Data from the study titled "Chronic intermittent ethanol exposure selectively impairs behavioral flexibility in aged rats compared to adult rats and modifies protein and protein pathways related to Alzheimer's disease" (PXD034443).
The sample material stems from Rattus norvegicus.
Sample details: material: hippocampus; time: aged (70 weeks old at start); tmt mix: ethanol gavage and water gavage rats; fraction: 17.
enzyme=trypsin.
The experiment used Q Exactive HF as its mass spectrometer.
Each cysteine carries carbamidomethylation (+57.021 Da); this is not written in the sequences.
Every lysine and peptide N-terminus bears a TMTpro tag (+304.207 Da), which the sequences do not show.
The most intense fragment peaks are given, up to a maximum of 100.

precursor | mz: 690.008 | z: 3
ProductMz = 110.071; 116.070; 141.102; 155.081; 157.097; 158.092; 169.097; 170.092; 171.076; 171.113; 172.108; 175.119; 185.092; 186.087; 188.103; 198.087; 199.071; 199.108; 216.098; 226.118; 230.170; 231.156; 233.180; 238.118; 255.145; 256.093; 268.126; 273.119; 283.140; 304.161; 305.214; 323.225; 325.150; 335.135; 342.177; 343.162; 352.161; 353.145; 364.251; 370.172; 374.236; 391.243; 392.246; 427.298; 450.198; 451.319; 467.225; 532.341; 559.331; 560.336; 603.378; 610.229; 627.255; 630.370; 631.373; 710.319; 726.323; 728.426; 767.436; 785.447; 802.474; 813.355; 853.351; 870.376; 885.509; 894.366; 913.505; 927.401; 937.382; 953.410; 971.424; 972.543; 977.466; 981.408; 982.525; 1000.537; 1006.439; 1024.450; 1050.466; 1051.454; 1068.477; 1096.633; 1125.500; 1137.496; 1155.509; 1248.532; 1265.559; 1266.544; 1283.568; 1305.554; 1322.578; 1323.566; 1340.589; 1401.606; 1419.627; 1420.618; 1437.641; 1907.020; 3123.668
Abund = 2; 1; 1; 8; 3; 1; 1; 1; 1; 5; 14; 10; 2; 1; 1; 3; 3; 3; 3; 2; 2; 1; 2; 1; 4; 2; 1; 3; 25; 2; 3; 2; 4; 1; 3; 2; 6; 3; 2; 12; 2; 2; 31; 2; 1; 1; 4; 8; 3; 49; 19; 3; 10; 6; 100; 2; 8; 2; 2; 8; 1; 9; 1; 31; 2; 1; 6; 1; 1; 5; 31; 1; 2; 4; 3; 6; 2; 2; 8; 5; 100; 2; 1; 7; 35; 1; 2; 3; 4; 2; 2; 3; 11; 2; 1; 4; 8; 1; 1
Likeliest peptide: SPAAPGQSPTGSVCYER [99%]
Modified residues: only the fixed ones
Elemental formula: C81[13C]7H139N23[15N]2O30S
Calculated mass: 2067.0016 Da
Explained intensity: 87%
Observed mass: 2067.002 Da
Residues the ladder does not order: P2-A3
Ion assignments: 175.12 y1, 304.16 y2, 467.23 y3, 627.26 y4, 726.32 y5, 813.36 y6, 870.38 y7, 971.42 y8, 1068.48 y9, 1155.51 y10, 1283.57 y11, 1340.59 y12, 1437.64 y13, 392.25 b1, 560.34 b3, 631.37 b4, 728.43 b5, 785.45 b6, 913.51 b7, 1000.54 b8, 158.09 y1-NH3, 450.20 y3-NH3, 610.23 y4-NH3, 853.35 y7-NH3, 953.41 y8-H2O, 1050.47 y9-H2O, 1051.45 y9-NH3, 1137.50 y10-H2O, 1265.56 y11-H2O, 1266.54 y11-NH3, 1322.58 y12-H2O, 1323.57 y12-NH3, 1419.63 y13-H2O, 1420.62 y13-NH3, 710.32 y13-H2O^2, 767.44 b6-H2O, 982.53 b8-H2O, 364.25 a1, 532.34 a3, 603.38 a4, 885.51 a7, 972.54 a8, 141.10 internal-PA-CO, 155.08 internal-PG, 157.10 internal-SP-CO, 169.10 internal-PA, 171.11 internal-PT-CO, 185.09 internal-SP, 186.09 internal-GQ, 188.10 internal-QS-CO, 198.09 internal-QS-H2O, 199.11 internal-PT, 216.10 internal-QS, 226.12 internal-APG, 273.12 internal-GQS, 283.14 internal-PGQ, 343.16 internal-SPTG, 370.17 internal-PGQS, 305.21 whole tag